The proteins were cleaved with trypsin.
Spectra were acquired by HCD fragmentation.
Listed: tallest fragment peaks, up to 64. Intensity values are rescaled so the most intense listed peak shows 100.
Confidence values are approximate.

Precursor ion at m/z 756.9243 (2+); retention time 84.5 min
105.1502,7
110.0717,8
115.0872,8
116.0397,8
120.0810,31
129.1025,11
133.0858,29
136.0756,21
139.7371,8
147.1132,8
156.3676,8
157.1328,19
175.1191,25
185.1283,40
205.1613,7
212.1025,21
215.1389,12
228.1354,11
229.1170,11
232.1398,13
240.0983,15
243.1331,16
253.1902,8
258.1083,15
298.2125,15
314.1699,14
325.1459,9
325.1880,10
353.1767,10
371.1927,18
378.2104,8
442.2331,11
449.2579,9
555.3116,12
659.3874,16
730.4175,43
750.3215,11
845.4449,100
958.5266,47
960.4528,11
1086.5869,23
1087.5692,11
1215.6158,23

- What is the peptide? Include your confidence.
  LAIEQIN[+0.9840]ASGGILGR - confident, 99%

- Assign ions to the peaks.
  175.1191: y1, 232.1398: y2, 659.3874: y7, 730.4175: y8, 845.4449: y9, 958.5266: y10, 1086.5869: y11, 1215.6158: y12, 185.1283: b2, 298.2125: b3, 555.3116: b5, 157.1328: a2, 215.1389: int IE-CO, 228.1354: int GGI, 229.1170: int IN[+0.9840], 240.0983: int EQ-H2O, 243.1331: int IE, 258.1083: int EQ, 314.1699: int AIE, 371.1927: int IEQ

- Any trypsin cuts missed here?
  None.

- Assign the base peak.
  That's y9 at m/z 845.4449, in other words the last 9 residues (NASGGILGR), charge 1+.

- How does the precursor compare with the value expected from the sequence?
  Error +2.2 ppm vs. calculated m/z 756.9227.